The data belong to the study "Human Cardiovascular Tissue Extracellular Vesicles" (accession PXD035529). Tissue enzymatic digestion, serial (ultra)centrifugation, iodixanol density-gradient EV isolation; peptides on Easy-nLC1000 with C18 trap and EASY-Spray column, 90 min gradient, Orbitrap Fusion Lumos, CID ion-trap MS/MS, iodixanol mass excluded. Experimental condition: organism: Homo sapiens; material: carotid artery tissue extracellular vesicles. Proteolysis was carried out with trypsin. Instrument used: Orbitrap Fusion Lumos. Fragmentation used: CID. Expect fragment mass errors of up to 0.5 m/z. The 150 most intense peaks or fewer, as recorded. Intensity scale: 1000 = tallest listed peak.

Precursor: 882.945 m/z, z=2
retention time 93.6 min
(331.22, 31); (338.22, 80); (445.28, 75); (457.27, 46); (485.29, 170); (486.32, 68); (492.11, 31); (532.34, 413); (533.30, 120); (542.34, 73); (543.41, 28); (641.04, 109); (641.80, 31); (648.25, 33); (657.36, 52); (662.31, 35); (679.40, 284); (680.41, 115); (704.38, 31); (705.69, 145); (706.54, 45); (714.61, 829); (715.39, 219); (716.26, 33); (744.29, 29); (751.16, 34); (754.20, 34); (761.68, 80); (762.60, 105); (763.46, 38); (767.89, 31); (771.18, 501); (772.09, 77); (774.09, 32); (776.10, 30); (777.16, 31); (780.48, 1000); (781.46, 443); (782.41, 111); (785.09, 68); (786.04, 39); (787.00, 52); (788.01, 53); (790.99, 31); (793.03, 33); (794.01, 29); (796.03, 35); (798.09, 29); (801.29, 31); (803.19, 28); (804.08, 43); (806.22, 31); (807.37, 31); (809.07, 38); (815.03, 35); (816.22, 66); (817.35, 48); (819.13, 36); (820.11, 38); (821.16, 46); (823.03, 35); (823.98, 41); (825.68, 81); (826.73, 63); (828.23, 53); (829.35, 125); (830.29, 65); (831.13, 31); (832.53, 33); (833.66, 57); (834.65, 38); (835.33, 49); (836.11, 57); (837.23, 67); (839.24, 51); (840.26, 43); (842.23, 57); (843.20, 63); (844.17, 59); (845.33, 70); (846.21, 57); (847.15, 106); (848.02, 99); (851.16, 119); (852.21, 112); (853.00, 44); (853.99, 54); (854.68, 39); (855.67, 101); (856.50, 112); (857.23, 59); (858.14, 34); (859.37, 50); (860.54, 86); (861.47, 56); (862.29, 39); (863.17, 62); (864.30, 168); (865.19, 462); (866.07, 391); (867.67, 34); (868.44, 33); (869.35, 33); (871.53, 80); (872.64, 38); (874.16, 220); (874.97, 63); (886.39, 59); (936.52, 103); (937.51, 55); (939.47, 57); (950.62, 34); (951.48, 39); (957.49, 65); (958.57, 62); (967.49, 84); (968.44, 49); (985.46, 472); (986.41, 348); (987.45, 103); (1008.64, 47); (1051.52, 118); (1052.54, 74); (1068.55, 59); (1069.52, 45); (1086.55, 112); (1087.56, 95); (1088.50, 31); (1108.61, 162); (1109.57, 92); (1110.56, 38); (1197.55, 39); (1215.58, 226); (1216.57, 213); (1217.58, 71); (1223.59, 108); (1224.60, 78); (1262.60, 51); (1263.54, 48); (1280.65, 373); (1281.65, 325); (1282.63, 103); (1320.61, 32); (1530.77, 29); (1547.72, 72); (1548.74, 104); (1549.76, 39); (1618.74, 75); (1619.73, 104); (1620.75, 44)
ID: [-17.0265]-QILFGDGDGVTFSNLAK [confident]
Modified residues: cyclisation to pyroglutamate on the N-terminus; Formula: C80H121N19O26; Monoisotopic mass: 1763.8730 Da; Explained intensity: 54%; Backbone bonds with an ion: 15 of 16; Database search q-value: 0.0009; Residues whose order the peaks leave open: Q1-I2
Annotated peaks: {"331.22": "y3", "445.28": "y4", "532.34": "y5", "679.40": "y6", "780.48": "y7", "936.52": "y9", "1051.52": "y10", "1108.61": "y11", "1223.59": "y12", "1280.65": "y13", "641.04": "y13(2+)", "714.61": "y14(2+)", "771.18": "y15(2+)", "338.22": "b3", "485.29": "b4", "542.34": "b5", "657.36": "b6", "829.35": "b8", "886.39": "b9", "985.46": "b10", "1086.55": "b11", "1320.61": "b13", "1547.72": "b15", "1618.74": "b16", "1262.60": "y13-H2O", "967.49": "b10-H2O", "1068.55": "b11-H2O", "1215.58": "b12-H2O", "1530.77": "b15-NH3", "457.27": "a4", "874.16": "p-H2O(2+)", "486.32": "b4 iso1", "533.30": "y5 iso1", "543.41": "b5 iso1", "680.41": "y6 iso1", "781.46": "y7 iso1", "830.29": "b8 iso1", "937.51": "y9 iso1", "986.41": "b10 iso1", "1052.54": "y10 iso1", "1087.56": "b11 iso1", "1109.57": "y11 iso1", "1224.60": "y12 iso1", "1281.65": "y13 iso1"}